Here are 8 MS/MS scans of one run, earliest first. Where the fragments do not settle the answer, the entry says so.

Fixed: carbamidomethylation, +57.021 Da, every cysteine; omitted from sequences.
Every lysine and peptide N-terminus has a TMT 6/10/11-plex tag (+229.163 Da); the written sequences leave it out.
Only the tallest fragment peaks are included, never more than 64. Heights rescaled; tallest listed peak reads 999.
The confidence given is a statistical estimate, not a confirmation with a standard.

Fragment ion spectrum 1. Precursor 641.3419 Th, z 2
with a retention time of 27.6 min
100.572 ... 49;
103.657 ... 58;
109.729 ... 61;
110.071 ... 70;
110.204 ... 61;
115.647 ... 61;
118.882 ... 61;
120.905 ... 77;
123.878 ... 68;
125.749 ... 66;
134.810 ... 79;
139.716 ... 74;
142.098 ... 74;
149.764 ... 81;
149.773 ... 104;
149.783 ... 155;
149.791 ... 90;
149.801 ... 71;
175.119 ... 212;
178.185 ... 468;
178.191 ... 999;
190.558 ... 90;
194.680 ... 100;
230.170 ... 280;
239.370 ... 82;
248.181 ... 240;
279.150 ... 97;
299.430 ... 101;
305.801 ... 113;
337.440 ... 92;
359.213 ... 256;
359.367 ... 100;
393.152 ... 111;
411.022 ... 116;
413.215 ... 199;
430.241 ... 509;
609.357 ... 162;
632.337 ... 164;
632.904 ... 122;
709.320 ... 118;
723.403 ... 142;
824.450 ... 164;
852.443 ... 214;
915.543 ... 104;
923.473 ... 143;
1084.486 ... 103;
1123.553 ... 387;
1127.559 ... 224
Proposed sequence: EHLNEPGTR (confidence 65%)
Peak annotations: 110.071 (imm(H)) | 175.119 (y1) | 230.170 (whole tag) | 359.213 (b1) | 413.215 (y4-NH3) | 430.241 (y4) | 609.357 (b3) | 632.337 (precursor-H2O++) | 723.403 (b4) | 824.450 (a5) | 852.443 (b5) | 923.473 (y8)

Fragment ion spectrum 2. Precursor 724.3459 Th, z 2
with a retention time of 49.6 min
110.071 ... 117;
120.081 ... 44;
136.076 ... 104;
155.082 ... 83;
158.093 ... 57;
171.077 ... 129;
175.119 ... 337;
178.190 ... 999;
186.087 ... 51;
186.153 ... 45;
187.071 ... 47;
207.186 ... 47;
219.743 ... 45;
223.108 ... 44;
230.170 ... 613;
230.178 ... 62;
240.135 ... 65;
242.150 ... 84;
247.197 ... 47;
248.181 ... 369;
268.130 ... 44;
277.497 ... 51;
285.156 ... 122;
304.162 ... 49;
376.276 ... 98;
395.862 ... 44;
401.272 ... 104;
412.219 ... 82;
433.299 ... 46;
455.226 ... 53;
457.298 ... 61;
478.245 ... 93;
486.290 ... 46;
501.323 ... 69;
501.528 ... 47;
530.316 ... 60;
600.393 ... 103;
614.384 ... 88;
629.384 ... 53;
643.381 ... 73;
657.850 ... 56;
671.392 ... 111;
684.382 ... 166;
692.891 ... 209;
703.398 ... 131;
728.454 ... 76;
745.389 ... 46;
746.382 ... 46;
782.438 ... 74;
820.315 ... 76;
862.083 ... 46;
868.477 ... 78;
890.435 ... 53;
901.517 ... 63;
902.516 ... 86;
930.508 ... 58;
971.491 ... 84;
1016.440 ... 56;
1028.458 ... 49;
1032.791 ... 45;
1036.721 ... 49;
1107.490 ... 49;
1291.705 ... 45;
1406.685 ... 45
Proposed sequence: none found

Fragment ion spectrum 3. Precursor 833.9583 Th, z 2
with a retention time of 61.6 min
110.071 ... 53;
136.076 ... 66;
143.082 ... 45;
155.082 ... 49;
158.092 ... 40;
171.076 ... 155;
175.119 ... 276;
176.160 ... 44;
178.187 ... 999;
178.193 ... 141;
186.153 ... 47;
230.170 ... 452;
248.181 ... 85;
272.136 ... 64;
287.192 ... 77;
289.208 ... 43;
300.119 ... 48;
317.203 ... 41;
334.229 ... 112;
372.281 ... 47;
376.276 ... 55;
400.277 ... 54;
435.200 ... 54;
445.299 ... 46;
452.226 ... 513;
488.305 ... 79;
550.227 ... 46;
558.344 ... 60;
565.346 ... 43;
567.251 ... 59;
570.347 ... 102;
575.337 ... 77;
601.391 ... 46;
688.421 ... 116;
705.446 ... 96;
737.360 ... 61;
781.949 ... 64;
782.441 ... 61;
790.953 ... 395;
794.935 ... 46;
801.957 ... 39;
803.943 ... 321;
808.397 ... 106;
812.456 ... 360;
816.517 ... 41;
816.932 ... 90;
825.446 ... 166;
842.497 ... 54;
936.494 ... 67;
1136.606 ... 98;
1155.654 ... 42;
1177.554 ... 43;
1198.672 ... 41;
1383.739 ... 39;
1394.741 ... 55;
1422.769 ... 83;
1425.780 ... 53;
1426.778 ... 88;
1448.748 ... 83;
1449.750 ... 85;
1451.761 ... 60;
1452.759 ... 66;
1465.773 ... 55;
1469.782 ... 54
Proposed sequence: no reliable match

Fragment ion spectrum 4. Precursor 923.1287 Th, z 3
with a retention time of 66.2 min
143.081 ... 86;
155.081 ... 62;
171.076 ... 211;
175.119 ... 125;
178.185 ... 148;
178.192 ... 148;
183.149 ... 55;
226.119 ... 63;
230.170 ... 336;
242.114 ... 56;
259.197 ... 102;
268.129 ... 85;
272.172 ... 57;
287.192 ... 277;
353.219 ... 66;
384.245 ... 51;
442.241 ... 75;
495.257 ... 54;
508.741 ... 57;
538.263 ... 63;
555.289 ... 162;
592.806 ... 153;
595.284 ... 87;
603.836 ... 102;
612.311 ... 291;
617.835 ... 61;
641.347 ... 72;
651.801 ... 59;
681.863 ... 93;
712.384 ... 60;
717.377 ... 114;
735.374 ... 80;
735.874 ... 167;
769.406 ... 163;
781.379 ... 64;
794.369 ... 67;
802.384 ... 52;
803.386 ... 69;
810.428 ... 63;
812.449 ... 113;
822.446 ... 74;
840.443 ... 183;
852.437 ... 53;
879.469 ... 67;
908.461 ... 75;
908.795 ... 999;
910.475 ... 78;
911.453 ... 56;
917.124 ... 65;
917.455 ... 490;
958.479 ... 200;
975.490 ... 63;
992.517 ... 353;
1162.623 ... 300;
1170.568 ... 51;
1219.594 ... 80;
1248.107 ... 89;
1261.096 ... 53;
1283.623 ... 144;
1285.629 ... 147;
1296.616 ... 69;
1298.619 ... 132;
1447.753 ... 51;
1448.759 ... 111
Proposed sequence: unknown

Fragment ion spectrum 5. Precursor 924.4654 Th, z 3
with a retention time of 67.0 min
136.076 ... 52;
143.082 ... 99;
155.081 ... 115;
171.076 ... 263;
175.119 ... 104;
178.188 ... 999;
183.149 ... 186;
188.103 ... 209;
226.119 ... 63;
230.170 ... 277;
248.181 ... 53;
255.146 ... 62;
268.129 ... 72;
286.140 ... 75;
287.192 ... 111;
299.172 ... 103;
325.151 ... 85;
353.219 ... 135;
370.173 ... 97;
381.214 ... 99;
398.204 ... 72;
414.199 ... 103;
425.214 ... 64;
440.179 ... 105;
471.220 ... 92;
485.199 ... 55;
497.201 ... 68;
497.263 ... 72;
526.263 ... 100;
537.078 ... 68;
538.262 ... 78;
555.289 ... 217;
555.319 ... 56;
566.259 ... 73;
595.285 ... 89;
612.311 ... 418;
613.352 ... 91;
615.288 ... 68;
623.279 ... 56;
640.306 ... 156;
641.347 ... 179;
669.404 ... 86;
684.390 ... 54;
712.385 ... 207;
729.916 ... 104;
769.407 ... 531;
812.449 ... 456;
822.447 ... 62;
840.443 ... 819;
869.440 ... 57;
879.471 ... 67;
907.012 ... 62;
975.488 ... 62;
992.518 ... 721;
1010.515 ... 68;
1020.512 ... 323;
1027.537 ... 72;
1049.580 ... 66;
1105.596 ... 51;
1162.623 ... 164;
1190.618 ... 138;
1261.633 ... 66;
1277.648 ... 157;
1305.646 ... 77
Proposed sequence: unidentified

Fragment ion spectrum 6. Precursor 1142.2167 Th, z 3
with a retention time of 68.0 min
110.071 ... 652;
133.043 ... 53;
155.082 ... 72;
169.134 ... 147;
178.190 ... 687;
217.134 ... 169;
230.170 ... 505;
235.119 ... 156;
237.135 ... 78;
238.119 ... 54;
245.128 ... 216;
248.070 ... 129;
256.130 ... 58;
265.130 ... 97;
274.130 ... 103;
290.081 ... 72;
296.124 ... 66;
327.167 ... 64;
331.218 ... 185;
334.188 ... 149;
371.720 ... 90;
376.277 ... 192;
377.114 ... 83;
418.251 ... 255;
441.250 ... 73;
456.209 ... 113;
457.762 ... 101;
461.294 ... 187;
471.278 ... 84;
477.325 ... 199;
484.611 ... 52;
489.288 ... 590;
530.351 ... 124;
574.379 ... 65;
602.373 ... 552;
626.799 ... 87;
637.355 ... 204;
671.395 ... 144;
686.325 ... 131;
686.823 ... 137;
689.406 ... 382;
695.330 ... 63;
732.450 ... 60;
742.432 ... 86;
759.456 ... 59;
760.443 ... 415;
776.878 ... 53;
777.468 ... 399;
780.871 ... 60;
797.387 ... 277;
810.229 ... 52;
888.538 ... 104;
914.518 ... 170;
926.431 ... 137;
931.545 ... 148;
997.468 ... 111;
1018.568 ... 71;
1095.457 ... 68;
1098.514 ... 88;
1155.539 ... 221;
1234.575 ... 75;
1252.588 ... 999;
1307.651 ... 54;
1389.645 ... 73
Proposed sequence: unidentified

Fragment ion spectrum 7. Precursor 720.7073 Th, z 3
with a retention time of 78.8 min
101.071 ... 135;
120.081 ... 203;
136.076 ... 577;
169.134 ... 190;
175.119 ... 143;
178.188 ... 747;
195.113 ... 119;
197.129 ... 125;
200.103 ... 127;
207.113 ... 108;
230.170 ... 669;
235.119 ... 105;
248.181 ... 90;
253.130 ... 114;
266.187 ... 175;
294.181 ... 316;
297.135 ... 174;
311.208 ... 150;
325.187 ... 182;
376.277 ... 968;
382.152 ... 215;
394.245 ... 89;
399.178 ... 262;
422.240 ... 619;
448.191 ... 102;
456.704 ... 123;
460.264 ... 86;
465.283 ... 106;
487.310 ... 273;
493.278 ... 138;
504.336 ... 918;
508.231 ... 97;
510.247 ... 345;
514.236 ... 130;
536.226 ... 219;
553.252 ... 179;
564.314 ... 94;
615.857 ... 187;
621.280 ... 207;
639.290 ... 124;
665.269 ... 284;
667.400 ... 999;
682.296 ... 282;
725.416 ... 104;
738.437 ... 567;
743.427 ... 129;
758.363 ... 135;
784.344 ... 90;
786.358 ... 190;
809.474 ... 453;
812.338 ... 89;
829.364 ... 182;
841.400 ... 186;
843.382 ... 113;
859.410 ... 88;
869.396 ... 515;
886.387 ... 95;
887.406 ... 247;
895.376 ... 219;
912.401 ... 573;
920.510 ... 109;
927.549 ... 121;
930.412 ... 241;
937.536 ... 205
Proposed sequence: none found

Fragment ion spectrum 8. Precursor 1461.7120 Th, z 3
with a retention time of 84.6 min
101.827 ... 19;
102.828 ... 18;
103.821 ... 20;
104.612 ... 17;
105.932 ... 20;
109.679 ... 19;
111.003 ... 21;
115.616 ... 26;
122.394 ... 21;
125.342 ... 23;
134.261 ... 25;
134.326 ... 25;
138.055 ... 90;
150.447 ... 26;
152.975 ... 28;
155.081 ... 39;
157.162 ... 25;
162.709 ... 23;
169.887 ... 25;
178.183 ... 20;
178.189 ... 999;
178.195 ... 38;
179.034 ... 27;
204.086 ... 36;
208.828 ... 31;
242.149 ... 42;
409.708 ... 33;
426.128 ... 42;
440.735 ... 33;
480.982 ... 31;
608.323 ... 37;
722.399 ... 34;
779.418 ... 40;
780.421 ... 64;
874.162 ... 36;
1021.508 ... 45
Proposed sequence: none found

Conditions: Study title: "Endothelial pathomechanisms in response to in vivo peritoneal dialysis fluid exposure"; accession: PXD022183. The sample comes from Homo sapiens. Digestion: trypsin. These are HCD spectra acquired on Q Exactive.